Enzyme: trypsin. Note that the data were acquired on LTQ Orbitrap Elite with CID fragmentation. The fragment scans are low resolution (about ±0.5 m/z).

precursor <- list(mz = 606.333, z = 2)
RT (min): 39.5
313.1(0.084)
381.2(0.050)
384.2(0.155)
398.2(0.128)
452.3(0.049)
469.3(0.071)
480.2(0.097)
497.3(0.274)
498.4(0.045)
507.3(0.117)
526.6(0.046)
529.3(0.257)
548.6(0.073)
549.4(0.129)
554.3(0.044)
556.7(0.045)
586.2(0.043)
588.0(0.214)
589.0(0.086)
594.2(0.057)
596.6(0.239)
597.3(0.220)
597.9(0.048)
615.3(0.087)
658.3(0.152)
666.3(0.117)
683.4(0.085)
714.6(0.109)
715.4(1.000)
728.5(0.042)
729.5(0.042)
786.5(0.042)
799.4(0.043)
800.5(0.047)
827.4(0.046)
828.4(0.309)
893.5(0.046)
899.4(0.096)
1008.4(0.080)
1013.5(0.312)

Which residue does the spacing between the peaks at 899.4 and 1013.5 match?
That is a gap of 114.1, so it matches asparagine (N) (residue mass 114.0).

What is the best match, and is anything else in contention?
VVNALGEPIDGK (99%)

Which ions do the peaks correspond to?
313.1 b3, 384.2 b4, 469.3 a5, 480.2 b5-17, 497.3 b5, 498.4 b5 isotope, 507.3 y10(2+), 529.3 y5, 554.3 b6, 556.7 y11(2+), 597.3 precursor-18(2+), 658.3 y6, 666.3 b7-17, 683.4 b7, 715.4 y7, 828.4 y8, 893.5 b9, 899.4 y9, 1008.4 b10, 1013.5 y10

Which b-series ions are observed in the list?
b3, b4, b5, b6, b7, b9 and b10.

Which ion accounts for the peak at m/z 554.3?
The ion observed at m/z 554.3 is b6. It represents the first 6 residues (VVNALG), charge 1+.